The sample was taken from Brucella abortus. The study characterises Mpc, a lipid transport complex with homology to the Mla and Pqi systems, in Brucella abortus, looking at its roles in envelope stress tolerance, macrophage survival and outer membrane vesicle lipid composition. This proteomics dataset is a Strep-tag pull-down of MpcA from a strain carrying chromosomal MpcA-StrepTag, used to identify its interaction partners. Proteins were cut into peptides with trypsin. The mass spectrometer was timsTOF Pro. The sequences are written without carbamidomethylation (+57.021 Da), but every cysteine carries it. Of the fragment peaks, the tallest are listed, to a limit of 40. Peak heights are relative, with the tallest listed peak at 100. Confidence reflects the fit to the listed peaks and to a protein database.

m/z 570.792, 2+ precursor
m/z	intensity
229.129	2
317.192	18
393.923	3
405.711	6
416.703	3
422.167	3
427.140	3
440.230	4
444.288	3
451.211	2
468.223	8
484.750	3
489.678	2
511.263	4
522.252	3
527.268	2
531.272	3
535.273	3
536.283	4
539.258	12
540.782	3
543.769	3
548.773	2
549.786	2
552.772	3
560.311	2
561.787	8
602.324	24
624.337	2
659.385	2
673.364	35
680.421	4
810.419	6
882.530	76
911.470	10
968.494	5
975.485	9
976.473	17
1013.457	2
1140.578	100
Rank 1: ATGTHAIGDAAR, 99%
Mods: none | Formula: C46H77N17O17 | Backbone bonds with an ion: 7 of 11 | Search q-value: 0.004 | Source protein: 3-oxoacyl-[acyl-carrier-protein] synthase 2 (fabF, Q57EQ6) | Residues whose order the peaks leave open: I7-D9, A10-R12
Fragment matches: 229.13 y2-NH3, 317.19 y3, 405.71 y8²⁺, 468.22 b5, 484.75 y10²⁺, 511.26 a6, 535.27 y11²⁺, 539.26 b6, 561.79 prec-H2O²⁺, 602.32 y6, 673.36 y7, 810.42 y8, 911.47 y9, 968.49 y10, 1140.58 prec